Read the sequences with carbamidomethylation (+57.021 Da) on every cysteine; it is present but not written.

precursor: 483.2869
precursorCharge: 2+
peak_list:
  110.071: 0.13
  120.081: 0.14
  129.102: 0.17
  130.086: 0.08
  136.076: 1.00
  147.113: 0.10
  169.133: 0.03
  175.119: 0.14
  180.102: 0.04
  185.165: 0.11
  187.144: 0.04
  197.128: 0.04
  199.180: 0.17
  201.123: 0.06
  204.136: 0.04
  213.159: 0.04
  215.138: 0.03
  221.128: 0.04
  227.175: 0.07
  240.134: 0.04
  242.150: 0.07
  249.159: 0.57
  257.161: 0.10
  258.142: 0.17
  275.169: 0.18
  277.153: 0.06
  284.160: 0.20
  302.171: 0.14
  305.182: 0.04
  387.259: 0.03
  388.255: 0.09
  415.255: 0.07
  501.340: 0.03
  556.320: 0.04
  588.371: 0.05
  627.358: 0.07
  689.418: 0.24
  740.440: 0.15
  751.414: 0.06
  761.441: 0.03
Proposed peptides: {"YITSLIQK": "confident, 99%"}
Modifications: none; Chemical formula: C45H76N10O13; Precursor error: -0.1 ppm; Bonds covered: 6 of 7; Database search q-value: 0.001; Stretches of unproven order: Y1-I2
Peak annotations: imm. Y = 136.076 | a2 = 249.159 | y6 = 689.418 | int ITS-H2O = 284.160 | y2 = 275.169 | y2-NH3 = 258.142 | int LI-CO = 199.180 | y1-H2O = 129.102 | int ITS = 302.171 | y2-H2O = 257.161 | y1 = 147.113 | y3 = 388.255 | y1-NH3 = 130.086 | int LI = 227.175 | int IQ = 242.150 | int ITSL = 415.255 | int SL = 201.123 | b2 = 277.153 | y5 = 588.371 | int IT-H2O = 197.128 | int IT-CO = 187.144 | y4 = 501.340 | int IT = 215.138

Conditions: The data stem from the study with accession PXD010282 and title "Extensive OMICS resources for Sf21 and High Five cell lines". Species listed for the study: Spodoptera frugiperda and Trichoplusia ni. Conditions of this sample: strain: Sf21; material: cells; extract: tryptic peptides, high pH reversed-phase prefractionated; method: MaxQuant Andromeda peak list, HCD FTMS. Protease used: trypsin. Fragment m/z values are singly charged equivalents where a charge could be assigned, and as recorded otherwise.